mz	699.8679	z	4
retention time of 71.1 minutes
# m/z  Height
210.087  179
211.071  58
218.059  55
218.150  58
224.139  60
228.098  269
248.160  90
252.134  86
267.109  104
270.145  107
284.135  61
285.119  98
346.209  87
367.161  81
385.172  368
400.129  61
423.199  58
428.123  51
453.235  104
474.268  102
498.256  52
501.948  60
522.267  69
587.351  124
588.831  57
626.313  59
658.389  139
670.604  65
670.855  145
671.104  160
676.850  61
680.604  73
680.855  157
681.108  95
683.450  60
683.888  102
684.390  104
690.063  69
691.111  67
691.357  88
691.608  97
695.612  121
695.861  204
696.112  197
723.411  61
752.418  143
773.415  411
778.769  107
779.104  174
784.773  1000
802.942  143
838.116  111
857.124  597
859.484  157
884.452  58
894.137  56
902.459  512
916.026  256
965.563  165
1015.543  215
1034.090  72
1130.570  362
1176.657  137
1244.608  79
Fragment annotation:
210.087 b(2)-H2O+
211.071 b(2)-NH3+
218.059 int. GC[Carbamidomethyl]
228.098 b(2)+
248.160 y(2)+
267.109 b(3)-H2O+
270.145 y(4)++
285.119 b(3)+
423.199 int. PSTH
428.123 b(4)-NH3+
501.948 y(13)+++
522.267 int. PSTHV
626.313 y(5)+
683.888 y(12)++
684.390 y(12)++ isotope
691.357 b(19)+++
695.612 precursor-NH3++++
695.861 precursor-NH3++++ isotope
696.112 precursor-NH3++++ 2nd isotope
723.411 y(19)+++
752.418 y(13)++
784.773 y(21)+++
802.942 y(14)++
838.116 y(22)+++
857.124 y(23)+++
859.484 y(15)++
916.026 y(16)++
965.563 y(17)++
1034.090 y(18)++
1176.657 y(21)++
Best hit: [Acetyl]-GQGC[Carbamidomethyl]PSTHVLLTHTISRIAVSYQTK
Probability correct: 0.99
Molecular formula: C121H198N36O38S; Intensity explained: 52%; Cleavages seen: 15 of 24; Species: Homo sapiens; Measured neutral mass: 2795.442 Da; Order not fixed by the main ion series: G1-Q2, P5-S6, T14-A19, Y22-Q23, T24-K25

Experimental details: This sample is of Homo sapiens origin. The protease here was trypsin. These are HCD spectra.